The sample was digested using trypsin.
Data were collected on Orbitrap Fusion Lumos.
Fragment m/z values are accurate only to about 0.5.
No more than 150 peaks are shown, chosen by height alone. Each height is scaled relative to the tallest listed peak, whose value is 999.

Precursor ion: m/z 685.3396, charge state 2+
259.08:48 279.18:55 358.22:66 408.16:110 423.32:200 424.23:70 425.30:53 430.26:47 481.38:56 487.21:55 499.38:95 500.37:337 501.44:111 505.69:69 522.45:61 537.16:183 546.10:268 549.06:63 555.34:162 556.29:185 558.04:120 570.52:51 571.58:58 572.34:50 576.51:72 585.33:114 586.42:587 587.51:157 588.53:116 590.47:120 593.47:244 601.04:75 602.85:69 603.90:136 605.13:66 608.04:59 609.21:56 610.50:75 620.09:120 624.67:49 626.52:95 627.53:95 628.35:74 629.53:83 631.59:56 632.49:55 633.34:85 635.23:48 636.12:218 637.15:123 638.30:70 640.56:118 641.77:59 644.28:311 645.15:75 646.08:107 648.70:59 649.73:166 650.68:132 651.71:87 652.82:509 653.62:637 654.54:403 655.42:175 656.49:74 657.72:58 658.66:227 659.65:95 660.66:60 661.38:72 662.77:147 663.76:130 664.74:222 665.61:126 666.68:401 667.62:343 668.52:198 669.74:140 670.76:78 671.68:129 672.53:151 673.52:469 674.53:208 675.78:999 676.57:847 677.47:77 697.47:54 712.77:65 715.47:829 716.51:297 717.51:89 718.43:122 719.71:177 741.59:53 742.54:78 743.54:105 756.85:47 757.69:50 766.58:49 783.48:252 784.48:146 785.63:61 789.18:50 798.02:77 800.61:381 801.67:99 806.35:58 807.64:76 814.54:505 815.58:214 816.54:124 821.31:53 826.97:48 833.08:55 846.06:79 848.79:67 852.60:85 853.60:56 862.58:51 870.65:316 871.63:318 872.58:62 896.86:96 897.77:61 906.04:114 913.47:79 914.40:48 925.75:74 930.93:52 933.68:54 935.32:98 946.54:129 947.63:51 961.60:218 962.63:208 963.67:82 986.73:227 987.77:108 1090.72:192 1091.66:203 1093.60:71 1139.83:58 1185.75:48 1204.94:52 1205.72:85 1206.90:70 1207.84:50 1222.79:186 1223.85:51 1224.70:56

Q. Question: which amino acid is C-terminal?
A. R, that is, arginine.

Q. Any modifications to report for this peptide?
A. Nope.

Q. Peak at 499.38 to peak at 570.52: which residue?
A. The residue mass of alanine (A) is 71.04, which matches the gap of 71.14.

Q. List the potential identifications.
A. LAAQDAGGGEPLDR
Certainty: near certain, 99%

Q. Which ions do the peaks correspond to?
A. y4 at 500.37 | y5 at 629.53 | y7 at 743.54 | y8 at 800.61 | y9 at 871.63 | y10 at 986.73 | y11++ at 558.04 | y12 at 1185.75 | y12++ at 593.47 | b5 at 499.38 | b6 at 570.52 | b7 at 627.53 | b9 at 741.59 | b10 at 870.65 | b5-H2O at 481.38 | b7-NH3 at 610.50 | b10-H2O at 852.60 | y4 M+1 at 501.44 | y8 M+1 at 801.67 | y9 M+1 at 872.58 | y10 M+1 at 987.77

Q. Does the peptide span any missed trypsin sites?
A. Zero.